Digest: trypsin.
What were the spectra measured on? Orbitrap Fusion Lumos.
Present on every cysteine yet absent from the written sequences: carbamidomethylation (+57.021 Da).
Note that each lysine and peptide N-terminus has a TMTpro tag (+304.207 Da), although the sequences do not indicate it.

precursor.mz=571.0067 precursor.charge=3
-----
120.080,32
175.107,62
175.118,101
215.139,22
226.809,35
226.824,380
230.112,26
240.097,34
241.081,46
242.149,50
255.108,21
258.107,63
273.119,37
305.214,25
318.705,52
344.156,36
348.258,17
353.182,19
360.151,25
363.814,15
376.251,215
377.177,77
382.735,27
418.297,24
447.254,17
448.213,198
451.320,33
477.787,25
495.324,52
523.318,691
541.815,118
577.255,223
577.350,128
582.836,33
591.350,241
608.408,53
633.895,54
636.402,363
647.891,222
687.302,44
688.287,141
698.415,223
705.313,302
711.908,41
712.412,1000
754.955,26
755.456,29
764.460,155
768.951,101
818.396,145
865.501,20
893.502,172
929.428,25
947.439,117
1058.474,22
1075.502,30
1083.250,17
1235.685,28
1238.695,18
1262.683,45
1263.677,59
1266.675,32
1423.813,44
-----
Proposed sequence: IGRPPEQVLEIVG, probability 99%
Elemental formula: C71[13C]7H132N18[15N]2O22
Calculated mass: 1710.0001 Da
Precursor mass error: -1.0 ppm
Backbone bonds with an ion: 7 of 12
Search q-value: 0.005
Fragment annotation:
175.11 → y2
305.21 → intact tag
418.30 → b1
477.79 → b6^2+
541.82 → b7^2+
582.84 → b8-NH3^2+
591.35 → b8^2+
647.89 → b9^2+
712.41 → b10^2+
768.95 → b11^2+
1423.81 → b10
Apparently also in the isolation window: AFLQELQEASDR, charge 3, m/z 570.97; its peaks: y1 175.12, y3 377.18, y4 448.21, b2 523.32, y5 577.26, b3 636.40, y6 705.31, b4 764.46, y7 818.40, b5 893.50, y8 947.44, y9 1075.50, b8 1263.68